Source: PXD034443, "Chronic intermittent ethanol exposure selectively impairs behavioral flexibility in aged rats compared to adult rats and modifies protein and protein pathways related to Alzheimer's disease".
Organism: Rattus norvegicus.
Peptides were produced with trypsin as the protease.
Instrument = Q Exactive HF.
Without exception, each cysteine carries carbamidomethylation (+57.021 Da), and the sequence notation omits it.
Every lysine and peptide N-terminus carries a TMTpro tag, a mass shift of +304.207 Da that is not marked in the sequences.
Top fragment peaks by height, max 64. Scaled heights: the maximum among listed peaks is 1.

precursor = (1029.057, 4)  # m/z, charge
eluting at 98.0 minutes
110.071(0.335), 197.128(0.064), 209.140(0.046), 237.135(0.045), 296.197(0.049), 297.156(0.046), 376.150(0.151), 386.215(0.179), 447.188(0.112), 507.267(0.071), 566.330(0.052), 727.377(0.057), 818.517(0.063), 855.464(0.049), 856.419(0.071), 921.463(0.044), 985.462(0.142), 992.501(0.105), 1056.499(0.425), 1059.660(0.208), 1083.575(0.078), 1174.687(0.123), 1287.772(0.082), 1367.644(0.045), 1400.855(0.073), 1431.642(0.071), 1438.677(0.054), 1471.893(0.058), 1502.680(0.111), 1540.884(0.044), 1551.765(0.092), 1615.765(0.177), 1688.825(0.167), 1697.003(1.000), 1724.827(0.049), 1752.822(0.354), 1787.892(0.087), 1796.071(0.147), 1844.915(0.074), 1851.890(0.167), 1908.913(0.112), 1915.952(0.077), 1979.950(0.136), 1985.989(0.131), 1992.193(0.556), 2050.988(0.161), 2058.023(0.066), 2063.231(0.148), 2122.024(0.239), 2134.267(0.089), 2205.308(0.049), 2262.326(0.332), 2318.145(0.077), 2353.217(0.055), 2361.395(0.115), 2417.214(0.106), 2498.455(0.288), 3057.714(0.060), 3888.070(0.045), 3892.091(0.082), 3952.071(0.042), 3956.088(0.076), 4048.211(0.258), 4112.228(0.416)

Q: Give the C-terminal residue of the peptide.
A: Arginine [R].

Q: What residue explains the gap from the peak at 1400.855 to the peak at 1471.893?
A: The separation is 71.038, consistent with alanine (A) at residue mass 71.037.

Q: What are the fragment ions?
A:
* 1697.003 = y(13)+
* 1992.193 = y(16)+
* 1056.499 = b(7)+
* 1752.822 = b(13)+
* 110.071 = immonium H
* 2262.326 = y(20)+
* 2498.455 = y(22)+
* 2122.024 = b(18)+
* 1059.660 = y(7)+
* 386.215 = y(4)+
* 1615.765 = b(12)+
* 1851.890 = b(14)+
* 1688.825 = b(13)-CH4SO+
* 2050.988 = b(17)+
* 376.150 = int PYD
* 2063.231 = y(17)+
* 1796.071 = y(14)+
* 985.462 = b(6)+
* 1979.950 = b(16)+
* 1174.687 = y(8)+
* 2361.395 = y(21)+
* 447.188 = int APYD
* 1908.913 = b(15)+
* 1502.680 = b(11)+
* 2417.214 = b(21)+
* 992.501 = b(7)-CH4SO+
* 1551.765 = b(12)-CH4SO+
* 2134.267 = y(18)+
* 1787.892 = b(14)-CH4SO+
* 1287.772 = y(9)+
* 1915.952 = b(16)-CH4SO+
* 2318.145 = b(20)+
* 1844.915 = b(15)-CH4SO+
* 1400.855 = y(10)+
* 856.419 = b(5)+
* 1431.642 = b(10)+
* 2058.023 = b(18)-CH4SO+
* 197.128 = int PV
* 818.517 = y(5)+
* 3057.714 = y(27)+
* 1471.893 = y(11)+
* 727.377 = b(4)+
* 2353.217 = b(21)-CH4SO+
* 1438.677 = b(11)-CH4SO+
* 296.197 = int PVV
* 1724.827 = a(13)+
* 2205.308 = y(19)+
* 297.156 = int PQA
* 209.140 = int HV-CO
* 1367.644 = b(10)-CH4SO+
* 237.135 = int HV
* 921.463 = b(6)-CH4SO+

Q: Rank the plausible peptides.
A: M(+15.99)GFAEEAPYDAIHVGAAAPVVPQALIDQLKPGGR
Reliability: 0.99
Competing matches: none close

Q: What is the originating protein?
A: Protein-L-isoaspartate(D-aspartate) O-methyltransferase (Pcmt1, P22062), residues 145 to 178.

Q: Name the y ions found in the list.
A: y4, y5, y7, y8, y9, y10, y11, y13, y14, y16, y17, y18, y19, y20, y21, y22 and y27.

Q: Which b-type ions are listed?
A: b4, b5, b6, b7, b10, b11, b12, b13, b14, b15, b16, b17, b18, b20 and b21.